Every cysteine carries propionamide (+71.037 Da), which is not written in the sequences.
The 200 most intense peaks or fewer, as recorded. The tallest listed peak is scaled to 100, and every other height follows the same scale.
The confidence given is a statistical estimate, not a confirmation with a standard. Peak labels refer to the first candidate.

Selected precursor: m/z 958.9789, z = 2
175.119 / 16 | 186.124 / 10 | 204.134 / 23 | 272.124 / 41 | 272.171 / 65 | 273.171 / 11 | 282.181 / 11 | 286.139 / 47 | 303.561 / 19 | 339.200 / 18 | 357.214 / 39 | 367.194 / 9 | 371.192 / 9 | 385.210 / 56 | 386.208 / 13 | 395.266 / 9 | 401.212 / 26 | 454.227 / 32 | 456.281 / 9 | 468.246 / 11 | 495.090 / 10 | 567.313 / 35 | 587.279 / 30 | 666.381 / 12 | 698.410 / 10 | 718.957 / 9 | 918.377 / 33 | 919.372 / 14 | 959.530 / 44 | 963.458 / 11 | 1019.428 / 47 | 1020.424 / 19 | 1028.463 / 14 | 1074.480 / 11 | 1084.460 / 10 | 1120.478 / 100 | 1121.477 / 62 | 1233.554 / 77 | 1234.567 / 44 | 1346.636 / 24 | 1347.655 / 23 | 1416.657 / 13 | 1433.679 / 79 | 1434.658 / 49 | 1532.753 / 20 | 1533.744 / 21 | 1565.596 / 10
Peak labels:
y1 175.12
b3 272.12
y2 272.17
int DGL 286.14
a4 357.21
b4-H2O 367.19
b4 385.21
y3 401.21
y5 587.28
b7-H2O 666.38
y8 918.38
y8 13C 919.37
y9 1019.43
y9 13C 1020.42
y10 1120.48
y10 13C 1121.48
y11 1233.55
y11 13C 1234.57
y12 1346.64
y13-NH3 1416.66
y13 1433.68
y14 1532.75
y14 13C 1533.74
Hits:
  VDGLVSLLTTSEDADEPR (confidence 99%)
Modified residues: none
Monoisotopic mass: 1915.9375 Da
Mass error: +3.0 ppm
Explained intensity: 69%
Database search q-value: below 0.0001
Protein: Galactokinase (GALK1, A6H768)
Taxon: Bos taurus
Order taken from the database: V1-G3, S11-D13, A14-D15

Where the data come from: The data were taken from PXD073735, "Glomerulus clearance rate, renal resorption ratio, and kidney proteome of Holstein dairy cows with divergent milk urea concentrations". Sample origin: Bos taurus. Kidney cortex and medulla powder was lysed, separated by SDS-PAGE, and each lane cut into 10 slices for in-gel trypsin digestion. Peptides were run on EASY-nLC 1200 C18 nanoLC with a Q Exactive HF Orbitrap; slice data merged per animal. Sample details: strain: German Holstein; material: kidney cortex and medulla; medium: total mixed ration, 15% crude protein. Enzymatic digestion was performed using trypsin. Tandem mass spectra were obtained on Q Exactive HF.